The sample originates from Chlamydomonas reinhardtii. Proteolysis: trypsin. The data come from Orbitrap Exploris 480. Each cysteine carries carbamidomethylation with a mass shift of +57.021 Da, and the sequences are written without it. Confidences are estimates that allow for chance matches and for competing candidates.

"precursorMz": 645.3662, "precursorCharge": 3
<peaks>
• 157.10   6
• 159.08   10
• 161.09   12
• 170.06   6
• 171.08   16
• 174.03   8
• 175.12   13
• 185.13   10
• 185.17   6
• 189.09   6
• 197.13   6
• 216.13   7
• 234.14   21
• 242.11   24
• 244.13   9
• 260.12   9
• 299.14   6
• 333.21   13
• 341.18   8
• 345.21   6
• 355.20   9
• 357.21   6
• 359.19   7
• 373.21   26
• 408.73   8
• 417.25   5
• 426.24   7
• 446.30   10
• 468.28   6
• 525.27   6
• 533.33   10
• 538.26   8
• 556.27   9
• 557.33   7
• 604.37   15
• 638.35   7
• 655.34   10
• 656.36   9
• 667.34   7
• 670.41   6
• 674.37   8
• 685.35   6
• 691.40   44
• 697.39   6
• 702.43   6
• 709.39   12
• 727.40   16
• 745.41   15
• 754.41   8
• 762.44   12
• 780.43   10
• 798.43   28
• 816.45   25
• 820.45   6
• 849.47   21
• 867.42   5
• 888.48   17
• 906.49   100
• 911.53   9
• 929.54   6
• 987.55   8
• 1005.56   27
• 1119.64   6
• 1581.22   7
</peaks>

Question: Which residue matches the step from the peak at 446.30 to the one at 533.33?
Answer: The residue mass of serine (S) is 87.03, which matches the gap of 87.03.

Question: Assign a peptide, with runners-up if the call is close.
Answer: TSALSTLAALVGSASASLVSK
Estimated confidence: 99%

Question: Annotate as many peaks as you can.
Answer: y2 +SK at 234.14, y3 +V at 333.21, y4 +L at 446.30, y5 +S at 533.33, y6 +A at 604.37, y7 +S at 691.40, y8 +A at 762.44, y9 +S at 849.47, y10 +G at 906.49, y11 +V at 1005.56, b2 +TS at 189.09, b3 +A at 260.12, b4 +L at 373.21, b7 +STL at 674.37, b8 +A at 745.41, b9 +A at 816.45, b10 +L at 929.54, y2-H2O at 216.13, y10-H2O at 888.48, y11-H2O at 987.55, b2-H2O at 171.08, b3-H2O at 242.11, b4-H2O at 355.20, b7-H2O at 656.36, b8-H2O at 727.40, b9-H2O at 798.43, b10-H2O at 911.53, a2 at 161.09, a4 at 345.21, VG internal at 157.10, SA internal at 159.08, AL internal at 185.13, VGS internal at 244.13, TLAA internal at 357.21, SALS internal at 359.19

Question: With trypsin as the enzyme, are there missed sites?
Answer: Zero missed sites.

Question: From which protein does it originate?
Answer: FAS1 domain-containing protein (CHLRE_12g492700v5, A0A2K3D1W1), residues 188 to 208.